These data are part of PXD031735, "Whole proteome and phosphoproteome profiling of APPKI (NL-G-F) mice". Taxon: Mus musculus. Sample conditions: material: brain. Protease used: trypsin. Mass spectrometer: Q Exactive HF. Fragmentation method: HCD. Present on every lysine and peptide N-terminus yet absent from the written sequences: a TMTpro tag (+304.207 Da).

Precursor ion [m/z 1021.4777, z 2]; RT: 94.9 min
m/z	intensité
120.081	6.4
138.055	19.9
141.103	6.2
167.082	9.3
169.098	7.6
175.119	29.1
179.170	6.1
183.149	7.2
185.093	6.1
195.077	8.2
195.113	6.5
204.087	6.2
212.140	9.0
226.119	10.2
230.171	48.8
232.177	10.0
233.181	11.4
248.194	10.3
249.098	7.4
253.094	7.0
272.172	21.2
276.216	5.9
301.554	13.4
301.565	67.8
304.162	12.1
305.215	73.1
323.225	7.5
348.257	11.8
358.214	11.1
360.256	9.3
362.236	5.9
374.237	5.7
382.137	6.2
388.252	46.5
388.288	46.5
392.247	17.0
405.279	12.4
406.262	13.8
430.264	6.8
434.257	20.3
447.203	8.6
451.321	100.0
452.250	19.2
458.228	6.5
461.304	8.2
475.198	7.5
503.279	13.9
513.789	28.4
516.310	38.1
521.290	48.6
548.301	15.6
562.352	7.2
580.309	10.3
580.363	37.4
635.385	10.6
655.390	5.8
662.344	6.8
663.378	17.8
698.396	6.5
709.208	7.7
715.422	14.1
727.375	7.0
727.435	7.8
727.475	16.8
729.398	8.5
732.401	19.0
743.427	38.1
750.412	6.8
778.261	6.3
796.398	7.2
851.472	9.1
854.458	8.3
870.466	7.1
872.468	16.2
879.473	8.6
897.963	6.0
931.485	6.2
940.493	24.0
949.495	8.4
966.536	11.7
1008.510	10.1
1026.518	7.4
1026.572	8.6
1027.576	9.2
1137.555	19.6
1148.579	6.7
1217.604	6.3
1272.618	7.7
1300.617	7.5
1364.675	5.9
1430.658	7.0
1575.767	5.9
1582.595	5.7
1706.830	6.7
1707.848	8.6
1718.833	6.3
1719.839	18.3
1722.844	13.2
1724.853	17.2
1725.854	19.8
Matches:
1) M(+15.99)QFS(+79.97)FEEYEK (prob. 99%)
Mods: oxidation on M1 and phosphorylation on S4
Elemental formula: C77[13C]14H135N14[15N]4O30PS
Theoretical neutral mass: 2040.9401 Da
Share of listed intensity explained: 27%
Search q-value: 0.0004
Protein match: IQ motif and SEC7 domain-containing protein 2 (Iqsec2, Q5DU25)
Location: 380-389
Order not fixed by the main ion series: F5-E6
What each peak is: 451.321 is y_1+, 305.215 is tag ion, 516.310 is b_2-CH4SO+, 743.427 is y_3+, 580.363 is y_2+, 452.250 is b_1+, 663.378 is b_3-CH4SO+, 872.468 is y_4+, 580.309 is b_2+, 854.458 is y_4-H2O+, 796.398 is b_4-H3PO4+, 562.352 is y_2-H2O+, 727.375 is b_3+, 1148.579 is y_6+, 120.081 is imm. F, 1217.604 is y_7-H3PO4+, 1364.675 is y_8-H3PO4+